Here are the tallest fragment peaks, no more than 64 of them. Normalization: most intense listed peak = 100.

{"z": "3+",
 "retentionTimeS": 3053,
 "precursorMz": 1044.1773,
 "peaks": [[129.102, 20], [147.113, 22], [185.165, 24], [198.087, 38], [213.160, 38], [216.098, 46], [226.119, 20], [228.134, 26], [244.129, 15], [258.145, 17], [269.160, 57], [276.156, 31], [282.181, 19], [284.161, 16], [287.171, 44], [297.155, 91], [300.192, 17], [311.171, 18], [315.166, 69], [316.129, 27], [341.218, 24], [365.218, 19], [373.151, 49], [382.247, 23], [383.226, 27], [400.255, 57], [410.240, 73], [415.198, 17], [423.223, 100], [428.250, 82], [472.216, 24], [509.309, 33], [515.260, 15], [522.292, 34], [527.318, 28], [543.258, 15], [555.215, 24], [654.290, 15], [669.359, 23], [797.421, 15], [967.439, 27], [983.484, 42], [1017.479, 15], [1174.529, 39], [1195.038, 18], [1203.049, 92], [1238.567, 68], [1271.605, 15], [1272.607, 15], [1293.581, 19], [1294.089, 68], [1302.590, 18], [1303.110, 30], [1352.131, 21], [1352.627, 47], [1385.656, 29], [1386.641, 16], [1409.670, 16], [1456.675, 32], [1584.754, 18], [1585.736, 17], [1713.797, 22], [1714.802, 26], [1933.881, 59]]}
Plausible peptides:
#1 AGSVLVQAGPW[Dioxidation]VGYEQANC[Carbamidomethyl]KGEQFVFEK	85%
#2 anything else	15%
PTMs: dioxidation on W11 and carbamidomethylation on C19
Monoisotopic mass: 3129.4866 Da
Precursor mass error: +7.5 ppm
Share of listed intensity explained: 84%
Protein match: Beta-crystallin B2 (CRYBB2, P43320)
Position in protein: 49-76
Species: Homo sapiens
Measured neutral mass: 3129.510 Da
What each peak is: 423.223 [y3]; 1203.049 [y20++]; 297.155 [b4-H2O]; 428.250 [b5]; 410.240 [b5-H2O]; 315.166 [b4]; 1238.567 [y21++]; 1294.089 [y22-NH3++]; 1933.881 [y16]; 400.255 [a5]; 373.151 [internal GPW[Dioxidation]]; 1352.627 [y23++ M+1]; 216.098 [b3]; 287.171 [a4]; 983.484 [y8]; 1174.529 [y19++]; 198.087 [b3-H2O]; 213.160 [internal VL]; 522.292 [y4]; 509.309 [b6-H2O]; 1456.675 [y12]; 276.156 [y2]; 1385.656 [y11]; 527.318 [b6]; 316.129 [internal PW[Dioxidation]]; 967.439 [y16++]; 228.134 [internal VQ]; 1714.802 [y14 M+1]; 341.218 [internal LVQ]; 472.216 [internal GPW[Dioxidation]V]; 185.165 [internal VL-CO]; 669.359 [y5]; 1713.797 [y14]; 147.113 [y1]; 1352.131 [y23++]; 226.119 [internal AGP]; 129.102 [y1-H2O]; 1293.581 [y22-H2O++]; 282.181 [internal SVL-H2O]; 1302.590 [y22++]; 1584.754 [y13]; 258.145 [y2-H2O]; 300.192 [internal SVL]; 415.198 [internal PW[Dioxidation]V]; 1272.607 [y10 M+1]; 244.129 [internal GSV]; 1271.605 [y10]; 797.421 [y6]

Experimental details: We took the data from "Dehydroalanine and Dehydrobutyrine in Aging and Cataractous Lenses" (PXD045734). The sample analysed here came from Homo sapiens. Experimental condition: material: lens fiber cells; extract: urea-insoluble fraction; lens region: cortex. The digestion used trypsin. Peptides were fragmented with HCD and the spectra were recorded on Q Exactive.